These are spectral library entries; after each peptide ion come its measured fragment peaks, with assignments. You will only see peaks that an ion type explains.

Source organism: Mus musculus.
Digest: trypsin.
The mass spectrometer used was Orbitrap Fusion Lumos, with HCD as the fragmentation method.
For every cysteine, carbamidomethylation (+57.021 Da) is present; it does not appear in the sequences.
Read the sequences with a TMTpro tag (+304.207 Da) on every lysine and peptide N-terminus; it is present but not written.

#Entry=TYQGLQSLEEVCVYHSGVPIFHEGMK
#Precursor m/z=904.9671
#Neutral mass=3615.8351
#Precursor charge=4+
101.071|9 Imm-Q
110.071|61 Imm-H
120.081|14 Imm-F
136.076|12 Imm-Y
173.129|7 internal SL-CO
183.149|16 internal PI-CO
201.123|8 internal SL
211.144|7 internal PI
225.099|7 internal HS
232.112|7 internal VC-CO
243.134|7 internal LE
259.093|13 internal EE
260.107|8 internal VC
267.109|8 internal HE
285.135|11 internal FH
301.130|15 internal YH
305.214|14 intact tag
381.189|15 internal HSGV
406.262|25 b1
414.177|9 internal FHE
451.320|61 y1
453.246|30 y5^2
526.780|15 y6^2
569.327|27 b2
582.363|20 y2
624.315|6 internal PIFHE
631.851|28 y8^2
639.383|100 y3
697.384|41 b3
750.415|7 y4-H2O
753.411|30 y11^2
754.406|100 b4
768.426|63 y4
821.940|20 y12^2
839.492|16 a5
867.494|73 b5
995.549|44 b6
1033.019|13 y15^2
1052.556|19 y6
1064.570|23 b7-H2O
1082.575|28 b7
1091.534|7 b16-NH3^2
1119.549|7 b17-H2O^2
1128.554|16 b17^2
1177.662|7 b8-H2O
1178.083|36 b18^2
1195.665|11 b8
1262.692|51 y8
1283.152|8 b20^2
1311.666|6 y20^2
1324.703|11 b9
1418.789|8 y10
1505.802|7 y11
1552.807|8 b11
Confidence: 99%

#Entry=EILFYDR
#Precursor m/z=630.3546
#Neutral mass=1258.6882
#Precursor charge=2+
102.055|4 Imm-E
112.087|5 Imm-R-NH3
120.081|22 Imm-F
136.076|37 Imm-Y
158.093|9 y1-NH3
175.119|100 y1
273.120|12 y2-NH3
290.146|6 y2
305.214|15 intact tag
426.165|4 internal FYD
434.258|24 b1
436.182|14 y3-NH3
453.211|4 y3
547.342|29 b2
583.255|4 y4-NH3
600.279|5 y4
632.427|3 a3
660.426|43 b3
713.363|7 y5
779.502|6 a4
807.495|26 b4
826.447|25 y6
Confidence: 99%

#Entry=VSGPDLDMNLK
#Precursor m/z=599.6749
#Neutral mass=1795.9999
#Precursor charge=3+
104.053|16 Imm-M
200.139|6 internal NL-CO
201.123|1 internal DL-CO
213.087|12 internal PD
219.080|7 internal DM-CO
228.135|2 internal NL
229.118|6 internal DL
246.091|8 internal MN
247.075|3 internal DM
270.109|8 internal GPD
282.706|2 y2^2
305.215|13 intact tag
326.171|3 internal PDL
357.140|8 internal SGPD
359.175|1 internal MNL
361.118|2 internal DMN
376.288|9 a1
404.283|51 b1
434.294|1 y1-NH3
441.198|11 internal PDLD
451.320|100 y1
473.305|3 b2-H2O
474.202|1 internal LDMN
491.315|23 b2
520.342|1 a3
530.327|7 b3-H2O
546.394|1 y2-H2O
548.337|42 b3
564.405|39 y2
661.421|20 y3-NH3
678.448|29 y3
742.409|4 b5-H2O
760.417|90 b5
792.462|8 y4-NH3
809.489|7 y4
845.506|2 a6
873.502|9 b6
907.491|7 y5-NH3
924.517|5 y5
970.518|3 b7-H2O
988.529|57 b7
1119.563|4 b8
1233.609|4 b9
Confidence: 99%